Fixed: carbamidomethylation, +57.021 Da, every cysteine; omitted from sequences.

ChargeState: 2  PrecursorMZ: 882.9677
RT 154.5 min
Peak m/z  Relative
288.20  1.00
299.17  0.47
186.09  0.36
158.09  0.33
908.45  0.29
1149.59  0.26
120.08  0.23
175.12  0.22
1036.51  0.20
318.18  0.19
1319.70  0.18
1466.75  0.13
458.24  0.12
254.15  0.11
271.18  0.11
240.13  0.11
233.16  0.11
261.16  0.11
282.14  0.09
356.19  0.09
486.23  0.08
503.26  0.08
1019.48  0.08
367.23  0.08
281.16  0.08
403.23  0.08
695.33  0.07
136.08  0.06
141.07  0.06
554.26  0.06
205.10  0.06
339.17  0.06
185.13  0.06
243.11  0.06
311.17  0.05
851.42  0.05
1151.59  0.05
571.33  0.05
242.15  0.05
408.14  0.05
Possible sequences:
- NALFGIIQGGVYEDLR: 0.99
Modified residues: none; Molecular formula: C80H125N21O24; Theoretical neutral mass: 1763.9206 Da; Intensity explained: 87%; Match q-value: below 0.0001; From protein: Queuine tRNA-ribosyltransferase (tgt, B4EU13); Location: 180-195; Taxon: Proteus mirabilis; Order taken from the database: N1-A2, G10-V11, Y12-E13
Ions assigned:
mz,ion
175.12,y1 +R
288.20,y2 +L
403.23,y3 +D
695.33,y5 +YE
851.42,y7 +GV
908.45,y8 +G
1036.51,y9 +Q
1149.59,y10 +I
1319.70,y12 +GI
1466.75,y13 +F
186.09,b2 +NA
299.17,b3 +L
503.26,b5 +FG
1019.48,y9-NH3
281.16,b3-H2O
282.14,b3-NH3
486.23,b5-NH3
158.09,a2
271.18,a3
185.13,int AL
205.10,int FG
233.16,int LF-CO
242.15,int IQ
243.11,int QGG
261.16,int LF
318.18,int LFG
356.19,int IQGG
408.14,int YED
120.08,immonium F
136.08,immonium Y

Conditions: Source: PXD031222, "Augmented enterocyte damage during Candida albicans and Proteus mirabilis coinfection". Species in the dataset: Candida albicans and Proteus mirabilis HI4320. Conditions of this sample: strain: HI4320; medium: KBM cell culture medium; treatment: none (unconditioned medium); time: 5 h. Protease: trypsin. What were the spectra measured on? Q Exactive HF.